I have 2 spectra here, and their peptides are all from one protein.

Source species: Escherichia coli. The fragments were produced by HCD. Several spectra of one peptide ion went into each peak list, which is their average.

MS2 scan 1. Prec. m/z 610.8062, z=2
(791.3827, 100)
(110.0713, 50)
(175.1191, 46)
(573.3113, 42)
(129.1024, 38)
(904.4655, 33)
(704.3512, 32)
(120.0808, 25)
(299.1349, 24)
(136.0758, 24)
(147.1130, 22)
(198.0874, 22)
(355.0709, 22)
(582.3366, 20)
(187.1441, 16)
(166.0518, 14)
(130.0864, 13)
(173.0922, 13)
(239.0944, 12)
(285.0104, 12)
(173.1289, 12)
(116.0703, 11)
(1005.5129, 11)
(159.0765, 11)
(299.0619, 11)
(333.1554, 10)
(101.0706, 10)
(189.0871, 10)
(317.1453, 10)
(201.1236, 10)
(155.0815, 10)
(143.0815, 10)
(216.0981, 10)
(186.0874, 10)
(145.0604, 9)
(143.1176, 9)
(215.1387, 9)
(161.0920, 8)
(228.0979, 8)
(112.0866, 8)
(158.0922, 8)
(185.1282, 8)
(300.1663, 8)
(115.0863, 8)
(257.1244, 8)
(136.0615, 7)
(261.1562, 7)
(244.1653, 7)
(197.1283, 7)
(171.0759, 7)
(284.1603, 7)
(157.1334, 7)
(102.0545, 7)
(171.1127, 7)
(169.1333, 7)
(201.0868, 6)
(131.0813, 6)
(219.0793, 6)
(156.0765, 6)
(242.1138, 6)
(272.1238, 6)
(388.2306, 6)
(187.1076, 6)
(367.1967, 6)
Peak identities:
y8	791.3827
y1	175.1191
y6	573.3113
y9	904.4655
y7	704.3512
b4-H2O	299.1349
b3-H2O	198.0874
y10	1005.5129
immonium Q	101.0706
b4	317.1453
b3	216.0981
b2	145.0604
immonium R-NH3	112.0866
y1-NH3	158.0922
y3-NH3	300.1663
internal GQA	257.1244
y4	388.2306
Suggested sequence: GSATLSMGQAAAR
Confidence: 99%

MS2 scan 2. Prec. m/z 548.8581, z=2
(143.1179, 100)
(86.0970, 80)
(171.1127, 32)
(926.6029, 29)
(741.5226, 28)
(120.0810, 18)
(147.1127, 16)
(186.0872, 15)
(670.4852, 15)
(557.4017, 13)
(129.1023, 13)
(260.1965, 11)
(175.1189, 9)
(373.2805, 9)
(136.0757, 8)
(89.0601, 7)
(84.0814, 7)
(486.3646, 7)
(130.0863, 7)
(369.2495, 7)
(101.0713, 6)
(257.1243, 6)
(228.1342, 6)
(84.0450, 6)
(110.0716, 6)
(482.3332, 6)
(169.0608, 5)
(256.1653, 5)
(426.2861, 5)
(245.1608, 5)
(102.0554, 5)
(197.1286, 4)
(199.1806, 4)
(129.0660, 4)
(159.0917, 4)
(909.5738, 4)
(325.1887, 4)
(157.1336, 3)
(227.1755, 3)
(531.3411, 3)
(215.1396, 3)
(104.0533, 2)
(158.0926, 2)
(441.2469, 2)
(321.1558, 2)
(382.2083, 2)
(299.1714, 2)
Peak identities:
a2	143.1179
immonium L/I	86.0970
b2	171.1127
y9	926.6029
y7	741.5226
y1	147.1127
internal GQ	186.0872
y6	670.4852
y5	557.4017
y1-H2O	129.1023
y2	260.1965
y3	373.2805
immonium K-NH3	84.0814
y4	486.3646
y1-NH3	130.0863
internal ALAL	369.2495
immonium Q	101.0713
internal GQA	257.1243
b3	228.1342
immonium Q-NH3	84.0450
internal ALA	256.1653
internal LL-CO	199.1806
y9-NH3	909.5738
internal LL	227.1755
internal GQ-CO	158.0926
internal IGQ	299.1714
Suggested sequence: GIGQALALLLK
Confidence: 99%

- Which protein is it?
  Malate dehydrogenase (mdh, P61889).

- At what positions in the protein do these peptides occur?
  GIGQALALLLK (11-21), GSATLSMGQAAAR (221-233).

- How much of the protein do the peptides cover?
  8% (24 of 312 residues).